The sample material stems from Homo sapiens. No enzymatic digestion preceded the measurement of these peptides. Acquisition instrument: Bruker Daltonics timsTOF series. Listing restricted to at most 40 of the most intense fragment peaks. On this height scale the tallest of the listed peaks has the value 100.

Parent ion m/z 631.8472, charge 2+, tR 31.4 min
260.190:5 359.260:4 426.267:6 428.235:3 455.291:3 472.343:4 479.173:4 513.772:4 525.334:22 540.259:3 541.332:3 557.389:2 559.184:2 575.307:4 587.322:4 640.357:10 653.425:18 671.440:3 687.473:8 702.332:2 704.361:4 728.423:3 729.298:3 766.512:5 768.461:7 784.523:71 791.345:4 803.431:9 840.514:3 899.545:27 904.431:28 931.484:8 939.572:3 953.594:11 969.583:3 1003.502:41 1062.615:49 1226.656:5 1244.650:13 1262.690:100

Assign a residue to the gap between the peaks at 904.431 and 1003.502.
Peak-to-peak difference 99.071; matches valine (V), residue mass 99.068.

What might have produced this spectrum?
AEYDPSKLVKL (0.99)

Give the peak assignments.
260.19 [y2], 359.26 [y3], 426.27 [internal PSKL], 472.34 [y4], 479.17 [b4], 525.33 [internal PSKLV], 587.32 [y10-18^2], 653.43 [internal PSKLVK], 687.47 [y6], 766.51 [y7-18], 784.52 [y7], 791.35 [b7], 899.55 [y8], 904.43 [b8], 1003.50 [b9], 1062.62 [y9], 1262.69 [p]